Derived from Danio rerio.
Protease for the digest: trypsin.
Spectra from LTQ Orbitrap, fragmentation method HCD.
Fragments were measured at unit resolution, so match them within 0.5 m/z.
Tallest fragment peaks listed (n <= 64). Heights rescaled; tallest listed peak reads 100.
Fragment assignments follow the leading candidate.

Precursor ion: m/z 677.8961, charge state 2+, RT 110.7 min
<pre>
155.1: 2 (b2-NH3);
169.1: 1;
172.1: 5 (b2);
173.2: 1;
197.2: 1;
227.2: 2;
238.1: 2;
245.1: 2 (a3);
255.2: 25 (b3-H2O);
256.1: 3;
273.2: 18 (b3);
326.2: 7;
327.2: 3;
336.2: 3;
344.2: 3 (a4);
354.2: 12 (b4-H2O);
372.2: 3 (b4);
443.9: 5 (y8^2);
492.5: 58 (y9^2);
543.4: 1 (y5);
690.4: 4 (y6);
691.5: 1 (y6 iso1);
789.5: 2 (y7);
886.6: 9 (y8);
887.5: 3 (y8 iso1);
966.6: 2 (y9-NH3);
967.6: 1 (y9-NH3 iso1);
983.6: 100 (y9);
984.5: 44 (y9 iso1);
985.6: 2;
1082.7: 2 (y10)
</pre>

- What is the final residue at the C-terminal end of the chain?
  Arginine (R).

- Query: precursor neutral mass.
  1353.778 Da, found by subtracting 1.00728 from the m/z and multiplying the difference by 2.

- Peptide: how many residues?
  It has 13 residues.

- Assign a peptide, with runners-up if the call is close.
  GNTVPPVFAIIAR (0.99)

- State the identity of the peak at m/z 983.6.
  m/z 983.6 corresponds to y9, i.e. the last 9 residues (PPVFAIIAR), charge 1+.

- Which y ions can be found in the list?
  y5, y6, y7, y8, y9 and y10.

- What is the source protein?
  Vitellogenin 2 (vtg2, Q1MTC4), residues 1162 to 1174.

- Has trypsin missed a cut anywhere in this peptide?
  None.